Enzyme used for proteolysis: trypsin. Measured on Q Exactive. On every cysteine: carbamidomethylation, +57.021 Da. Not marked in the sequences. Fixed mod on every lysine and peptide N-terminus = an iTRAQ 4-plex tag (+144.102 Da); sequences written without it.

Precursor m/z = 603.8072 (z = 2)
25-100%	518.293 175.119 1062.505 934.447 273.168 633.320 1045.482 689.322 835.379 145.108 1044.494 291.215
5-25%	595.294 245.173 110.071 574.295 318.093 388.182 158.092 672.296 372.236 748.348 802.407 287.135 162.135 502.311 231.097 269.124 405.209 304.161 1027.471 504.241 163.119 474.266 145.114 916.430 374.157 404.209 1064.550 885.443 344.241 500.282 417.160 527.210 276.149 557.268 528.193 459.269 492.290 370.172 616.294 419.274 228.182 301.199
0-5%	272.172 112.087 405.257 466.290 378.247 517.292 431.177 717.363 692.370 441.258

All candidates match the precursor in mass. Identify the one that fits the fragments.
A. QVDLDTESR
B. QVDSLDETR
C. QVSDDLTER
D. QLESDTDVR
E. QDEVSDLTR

C, that is, QVSDDLTER.

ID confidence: 99%
Fragment ions:
* 518.293 = y4+
* 175.119 = y1+
* 934.447 = y8+
* 273.168 = b1+
* 633.320 = y5+
* 689.322 = b5+
* 835.379 = y7+
* 145.108 = cleaved tag
* 595.294 = prec-NH3++
* 245.173 = a1+
* 574.295 = b4+
* 318.093 = internal-SDD
* 388.182 = y3-NH3+
* 158.092 = y1-NH3+
* 672.296 = b5-NH3+
* 372.236 = b2+
* 748.348 = y6+
* 802.407 = b6+
* 287.135 = y2-NH3+
* 231.097 = internal-TE
* 405.209 = y3+
* 304.161 = y2+
* 916.430 = y8-H2O+
* 885.443 = b7-H2O+
* 344.241 = a2+
* 500.282 = y4-H2O+
* 417.160 = internal-VSDD
* 557.268 = b4-NH3+
* 459.269 = b3+
* 616.294 = y5-NH3+
* 112.087 = immonium R-NH3
* 431.177 = internal-SDDL
* 441.258 = b3-H2O+